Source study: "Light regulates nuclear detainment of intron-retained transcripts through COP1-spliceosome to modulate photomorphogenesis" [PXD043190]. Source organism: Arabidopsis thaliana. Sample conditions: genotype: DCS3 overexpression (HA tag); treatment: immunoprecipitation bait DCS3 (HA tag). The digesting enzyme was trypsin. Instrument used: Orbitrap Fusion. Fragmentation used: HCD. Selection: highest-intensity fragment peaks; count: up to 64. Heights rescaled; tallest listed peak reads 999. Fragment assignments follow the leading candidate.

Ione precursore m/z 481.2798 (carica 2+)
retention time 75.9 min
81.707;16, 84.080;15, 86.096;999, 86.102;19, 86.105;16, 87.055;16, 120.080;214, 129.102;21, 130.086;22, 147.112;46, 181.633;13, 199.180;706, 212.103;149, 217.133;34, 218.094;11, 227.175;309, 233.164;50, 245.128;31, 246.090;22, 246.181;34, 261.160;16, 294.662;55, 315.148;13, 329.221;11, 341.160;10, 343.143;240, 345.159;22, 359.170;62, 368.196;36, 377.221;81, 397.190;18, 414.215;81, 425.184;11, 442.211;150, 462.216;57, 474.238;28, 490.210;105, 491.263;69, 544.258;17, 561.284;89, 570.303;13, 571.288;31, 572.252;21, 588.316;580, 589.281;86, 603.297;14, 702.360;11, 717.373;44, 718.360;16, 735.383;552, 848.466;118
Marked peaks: {"84.080": "imm K-NH3", "86.096": "imm L/I", "87.055": "imm N", "120.080": "imm F", "129.102": "y1-H2O", "130.086": "y1-NH3", "147.112": "y1", "199.180": "a2", "212.103": "internal PN", "217.133": "internal FP-CO", "218.094": "internal NM-CO", "227.175": "b2", "233.164": "internal LF-CO", "245.128": "internal FP", "246.090": "internal NM", "246.181": "y2", "261.160": "internal LF", "294.662": "y5++", "343.143": "internal PNM", "345.159": "internal NMV", "359.170": "internal FPN", "368.196": "y6++", "377.221": "y3", "442.211": "internal PNMV", "474.238": "y4-NH3", "490.210": "internal FPNM", "491.263": "y4", "571.288": "y5-NH3", "588.316": "y5", "718.360": "y6-NH3", "735.383": "y6", "848.466": "y7"}
Candidate peptides:
1. ILFPNMVK	very strong
Modifications: none
Calculated monoisotopic mass: 960.5467 Da
Error: -1.7 ppm
Backbone bonds with an ion: 7 of 7
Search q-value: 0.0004
Precursor neutral mass: 960.545 Da
Residues whose order the peaks leave open: none